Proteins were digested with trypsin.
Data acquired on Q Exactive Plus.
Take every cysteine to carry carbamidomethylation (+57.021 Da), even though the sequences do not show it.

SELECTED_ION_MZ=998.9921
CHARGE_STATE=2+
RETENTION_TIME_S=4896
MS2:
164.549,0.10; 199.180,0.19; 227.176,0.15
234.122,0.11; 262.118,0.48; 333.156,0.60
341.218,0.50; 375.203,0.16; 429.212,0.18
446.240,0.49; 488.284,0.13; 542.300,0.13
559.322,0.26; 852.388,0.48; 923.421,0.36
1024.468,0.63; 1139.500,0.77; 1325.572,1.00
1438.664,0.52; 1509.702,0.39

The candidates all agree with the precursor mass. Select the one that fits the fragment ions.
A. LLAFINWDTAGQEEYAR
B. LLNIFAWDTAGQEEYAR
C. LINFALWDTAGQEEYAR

Choose C, LINFALWDTAGQEEYAR. The matched b and y ions number 6 for A, 7 for B and 11 for C.

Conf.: 0.99
Labelled peaks: 852.388 (y(7)); 923.421 (y(8)); 1024.468 (y(9)); 1139.500 (y(10)); 1325.572 (y(11)); 1438.664 (y(12)); 1509.702 (y(13)); 227.176 (b(2)); 341.218 (b(3)); 488.284 (b(4)); 559.322 (b(5)); 542.300 (b(5)-NH3); 199.180 (a(2)); 234.122 (int. NF-CO); 262.118 (int. NF); 333.156 (int. NFA); 375.203 (int. INF); 446.240 (int. INFA)